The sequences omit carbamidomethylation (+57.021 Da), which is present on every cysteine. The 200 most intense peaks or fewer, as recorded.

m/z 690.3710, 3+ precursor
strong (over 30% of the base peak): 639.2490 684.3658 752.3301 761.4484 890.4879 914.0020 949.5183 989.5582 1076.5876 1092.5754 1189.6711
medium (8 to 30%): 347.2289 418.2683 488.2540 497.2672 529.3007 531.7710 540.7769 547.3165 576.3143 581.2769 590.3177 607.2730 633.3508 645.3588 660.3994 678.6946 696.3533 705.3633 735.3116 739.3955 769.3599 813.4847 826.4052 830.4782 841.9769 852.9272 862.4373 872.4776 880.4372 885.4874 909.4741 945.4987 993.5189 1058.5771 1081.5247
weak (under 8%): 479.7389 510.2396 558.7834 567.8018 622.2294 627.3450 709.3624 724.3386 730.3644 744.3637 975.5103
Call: GNAGSHDLKLSVETLEALSK, 99%
Mods: none
Calculated monoisotopic mass: 2068.0800 Da
Mass error: +5.4 ppm
Cleavages seen: 15 of 19
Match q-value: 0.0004
Observed mass: 2068.091 Da
Order taken from the database: G1-N2, H6-D7, L18-K20
Matched peaks: 347.2289 y3, 418.2683 y4, 547.3165 y5, 660.3994 y6, 761.4484 y7, 890.4879 y8, 989.5582 y9, 1076.5876 y10, 1189.6711 y11, 841.9769 y15(2+), 885.4874 y16(2+), 914.0020 y17(2+), 949.5183 y18(2+), 633.3508 y18(3+), 639.2490 b7, 752.3301 b8, 880.4372 b9, 993.5189 b10, 497.2672 b10(2+), 540.7769 b11(2+), 590.3177 b12(2+), 705.3633 b14(2+), 826.4052 b16(2+), 529.3007 y5-H2O, 872.4776 y8-H2O, 1058.5771 y10-H2O, 622.2294 b7-NH3, 735.3116 b8-NH3, 862.4373 b9-H2O, 975.5103 b10-H2O, 488.2540 b10-H2O(2+), 531.7710 b11-H2O(2+), 696.3533 b14-H2O(2+), 852.9272 b17-H2O(2+), 909.4741 b18-H2O(2+), 724.3386 a8, 684.3658 precursor-H2O(3+)

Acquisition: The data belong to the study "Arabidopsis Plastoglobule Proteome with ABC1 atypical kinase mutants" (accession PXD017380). Organism: Arabidopsis thaliana. Recorded for this sample: strain: Col-0; time: 2.5 weeks growth; medium: soil, 16 hour photoperiod. Cleaved with trypsin. The measurements were made on Q Exactive.